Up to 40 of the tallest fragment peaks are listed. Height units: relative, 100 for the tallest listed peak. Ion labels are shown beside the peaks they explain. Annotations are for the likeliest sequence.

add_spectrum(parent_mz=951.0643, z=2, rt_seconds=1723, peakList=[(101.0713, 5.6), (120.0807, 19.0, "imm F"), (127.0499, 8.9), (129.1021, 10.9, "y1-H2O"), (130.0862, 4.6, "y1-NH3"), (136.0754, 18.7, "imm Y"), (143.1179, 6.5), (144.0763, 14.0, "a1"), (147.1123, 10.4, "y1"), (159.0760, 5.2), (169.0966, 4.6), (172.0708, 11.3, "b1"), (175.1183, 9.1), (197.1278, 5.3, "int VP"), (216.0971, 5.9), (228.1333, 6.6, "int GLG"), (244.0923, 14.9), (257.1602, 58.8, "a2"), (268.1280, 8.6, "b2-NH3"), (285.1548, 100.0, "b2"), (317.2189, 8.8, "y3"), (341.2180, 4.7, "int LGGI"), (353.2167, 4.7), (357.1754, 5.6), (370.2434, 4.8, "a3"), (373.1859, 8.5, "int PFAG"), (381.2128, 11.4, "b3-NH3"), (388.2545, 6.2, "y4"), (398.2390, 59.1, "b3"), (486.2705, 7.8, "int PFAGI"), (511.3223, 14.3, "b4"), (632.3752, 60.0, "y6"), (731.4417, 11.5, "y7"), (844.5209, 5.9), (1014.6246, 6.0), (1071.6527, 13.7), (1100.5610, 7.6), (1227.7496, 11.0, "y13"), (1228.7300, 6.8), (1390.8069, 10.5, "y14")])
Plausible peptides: {"(cam)-NLLIYGLGGIVVPFAGIK": "very likely"}
Modifications: carbamidomethylation on the N-terminus | Theoretical neutral mass: 1900.1186 Da | Mass error: -2.4 ppm | Intensity explained: 81% | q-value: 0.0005

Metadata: Digest: trypsin. The peptide ions were fragmented by HCD; the mass spectrometer was Q Exactive HF.